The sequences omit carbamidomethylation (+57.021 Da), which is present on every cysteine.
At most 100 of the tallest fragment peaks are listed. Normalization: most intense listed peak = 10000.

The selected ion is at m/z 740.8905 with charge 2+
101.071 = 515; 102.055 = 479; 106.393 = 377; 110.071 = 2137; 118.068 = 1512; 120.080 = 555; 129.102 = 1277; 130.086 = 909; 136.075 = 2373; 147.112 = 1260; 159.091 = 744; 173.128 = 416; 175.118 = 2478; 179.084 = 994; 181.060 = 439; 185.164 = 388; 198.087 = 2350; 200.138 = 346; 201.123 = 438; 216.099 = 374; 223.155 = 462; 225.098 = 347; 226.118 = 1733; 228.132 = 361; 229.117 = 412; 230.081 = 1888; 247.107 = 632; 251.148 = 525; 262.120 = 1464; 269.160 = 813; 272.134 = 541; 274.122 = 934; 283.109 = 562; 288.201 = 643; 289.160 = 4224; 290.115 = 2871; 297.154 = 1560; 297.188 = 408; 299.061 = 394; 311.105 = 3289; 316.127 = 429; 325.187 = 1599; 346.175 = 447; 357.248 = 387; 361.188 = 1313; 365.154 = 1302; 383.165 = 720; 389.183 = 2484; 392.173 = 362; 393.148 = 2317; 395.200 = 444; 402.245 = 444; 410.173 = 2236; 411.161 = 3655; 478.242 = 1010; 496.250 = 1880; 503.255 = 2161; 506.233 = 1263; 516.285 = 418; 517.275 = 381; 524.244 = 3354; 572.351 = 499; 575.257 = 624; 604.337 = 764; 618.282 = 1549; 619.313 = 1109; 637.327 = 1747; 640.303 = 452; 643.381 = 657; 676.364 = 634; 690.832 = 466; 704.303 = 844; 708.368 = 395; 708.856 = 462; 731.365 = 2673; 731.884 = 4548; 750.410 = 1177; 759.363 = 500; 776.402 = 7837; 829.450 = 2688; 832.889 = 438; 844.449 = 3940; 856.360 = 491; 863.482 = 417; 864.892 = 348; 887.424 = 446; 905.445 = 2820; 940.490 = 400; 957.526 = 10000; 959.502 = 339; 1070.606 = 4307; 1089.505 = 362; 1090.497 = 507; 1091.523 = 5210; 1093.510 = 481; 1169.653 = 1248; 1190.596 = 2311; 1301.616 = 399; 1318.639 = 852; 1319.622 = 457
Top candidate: EGSHILLIDVDNR
Match probability: 99%
Modified residues: none
Molecular formula: C63H105N19O22
Monoisotopic mass: 1479.7682 Da
Intensity explained: 44%
Backbone bonds with an ion: 10 of 12
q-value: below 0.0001
From protein: Methanethiol oxidase (AXG93_4101s1030, A0A176VE88)
Order not shown by the fragments: G2-S3, V10-D11
Peaks accounted for: y1 175.118; y2 289.160; y4 503.255; y5 618.282; y6 731.365; y7 844.449; y8 957.526; y9 1070.606; y10^2 604.337; y12^2 676.364; b4 411.161; b5 524.244; b6 637.327; b7 750.410; y2-NH3 272.134; b4-H2O 393.148; b5-H2O 506.233; b6-H2O 619.313; a1 102.055; a4 383.165; a5 496.250; precursor-H2O^2 731.884; internal ID-CO 201.123; internal HI-CO 223.155; internal SH 225.098; internal ID 229.117; internal HI 251.148; internal GSHI 395.200; Imm-H 110.071

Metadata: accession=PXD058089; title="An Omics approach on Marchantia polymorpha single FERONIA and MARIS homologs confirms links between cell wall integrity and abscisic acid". The sample comes from Marchantia polymorpha. Conditions of this sample: run type: fraction series; material: thallus with rhizoids; pooled conditions: Tak-1, Tak-2, Mpfer-1, Mpmri-1; extract: strong cation exchange fractionation; fraction: SCX fraction 8. Proteins were subjected to digestion with trypsin. Mass spectrometer: Q Exactive Plus. Fragmentation method: HCD.